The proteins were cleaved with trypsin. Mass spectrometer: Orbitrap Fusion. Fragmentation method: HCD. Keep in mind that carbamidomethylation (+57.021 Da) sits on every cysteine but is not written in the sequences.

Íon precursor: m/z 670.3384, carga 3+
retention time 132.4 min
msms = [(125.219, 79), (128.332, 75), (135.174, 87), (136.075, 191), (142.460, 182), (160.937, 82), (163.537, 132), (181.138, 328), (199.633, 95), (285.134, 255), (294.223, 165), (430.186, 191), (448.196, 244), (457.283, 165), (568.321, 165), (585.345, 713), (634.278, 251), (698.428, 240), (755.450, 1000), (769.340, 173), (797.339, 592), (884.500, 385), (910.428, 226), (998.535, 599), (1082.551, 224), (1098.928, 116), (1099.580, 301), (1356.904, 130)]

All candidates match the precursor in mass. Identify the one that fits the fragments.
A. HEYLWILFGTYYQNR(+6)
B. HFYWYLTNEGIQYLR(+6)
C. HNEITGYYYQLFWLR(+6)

Answer: B (HFYWYLTNEGIQYLR(+6)).

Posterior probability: 99%
Marked peaks: 136.08 imm Y; 181.14 y1; 285.13 b2; 294.22 y2; 430.19 b3-H2O; 448.20 b3; 457.28 y3; 568.32 y4-NH3; 585.35 y4; 634.28 b4; 698.43 y5; 755.45 y6; 769.34 a5; 797.34 b5; 884.50 y7; 910.43 b6; 998.54 y8; 1082.55 y9-NH3; 1099.58 y9